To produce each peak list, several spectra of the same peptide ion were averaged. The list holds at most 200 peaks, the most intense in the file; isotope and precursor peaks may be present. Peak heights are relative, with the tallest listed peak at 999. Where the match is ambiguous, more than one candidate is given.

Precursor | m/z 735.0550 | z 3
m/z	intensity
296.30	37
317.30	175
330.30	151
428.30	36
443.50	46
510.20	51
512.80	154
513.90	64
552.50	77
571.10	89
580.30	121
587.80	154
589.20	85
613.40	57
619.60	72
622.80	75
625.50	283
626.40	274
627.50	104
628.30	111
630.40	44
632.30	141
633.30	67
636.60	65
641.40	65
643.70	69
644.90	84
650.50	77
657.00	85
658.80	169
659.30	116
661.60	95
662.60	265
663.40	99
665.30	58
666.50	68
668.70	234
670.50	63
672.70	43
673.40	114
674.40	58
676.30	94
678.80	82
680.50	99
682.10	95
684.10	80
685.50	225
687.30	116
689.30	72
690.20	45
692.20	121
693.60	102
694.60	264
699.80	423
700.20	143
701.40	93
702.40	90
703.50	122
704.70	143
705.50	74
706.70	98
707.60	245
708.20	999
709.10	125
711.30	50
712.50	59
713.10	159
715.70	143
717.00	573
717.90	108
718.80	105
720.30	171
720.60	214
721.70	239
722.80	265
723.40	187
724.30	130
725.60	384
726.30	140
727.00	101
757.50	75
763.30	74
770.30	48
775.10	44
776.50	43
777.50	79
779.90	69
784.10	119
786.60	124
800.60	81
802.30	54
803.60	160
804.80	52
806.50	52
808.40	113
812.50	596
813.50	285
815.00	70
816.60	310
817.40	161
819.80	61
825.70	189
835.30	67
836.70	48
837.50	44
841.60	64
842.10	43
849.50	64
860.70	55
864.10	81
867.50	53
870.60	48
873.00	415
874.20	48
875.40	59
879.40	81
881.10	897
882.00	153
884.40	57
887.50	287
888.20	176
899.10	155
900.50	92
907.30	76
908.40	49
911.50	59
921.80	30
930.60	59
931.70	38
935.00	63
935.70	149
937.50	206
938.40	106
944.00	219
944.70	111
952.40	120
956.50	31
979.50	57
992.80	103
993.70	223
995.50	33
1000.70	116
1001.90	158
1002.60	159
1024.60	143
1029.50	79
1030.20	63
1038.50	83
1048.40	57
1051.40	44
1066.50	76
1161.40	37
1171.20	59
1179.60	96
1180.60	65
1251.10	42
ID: TVEIHGTVDNLHAAIWEIGK, 99%
PTMs: none | Chemical formula: C99H155N27O30 | Calculated mass: 2202.1433 Da | Share of listed intensity explained: 24% | Backbone bonds with an ion: 14 of 19 | From protein: RNA-binding protein rnc1 (rnc1, O74919) | Residues: 226-245 | Taxon: Schizosaccharomyces pombe | Residues whose order the peaks leave open: T1-E3, T7-V8, A14-I15, G19-K20
Fragment matches:
y3 317.30
y5 632.30
y7 816.60
y8 887.50
y9 1024.60
y12(2+) 684.10
y14(2+) 784.10
y15(2+) 812.50
y16(2+) 881.10
y17(2+) 937.50
b3 330.30
b5 580.30
b9 952.40
b10 1066.50
b11 1179.60
b12(2+) 658.80
b13(2+) 694.60
b15(2+) 786.60
b16(2+) 879.40
b17(2+) 944.00
b18(2+) 1000.70
y4-H2O 428.30
y5 iso1 633.30
y7 iso1 817.40
b11 iso1 1180.60

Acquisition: Source species: Schizosaccharomyces pombe. The experiment used CID for fragmentation. MS2 resolution: low (0.5 m/z tolerance).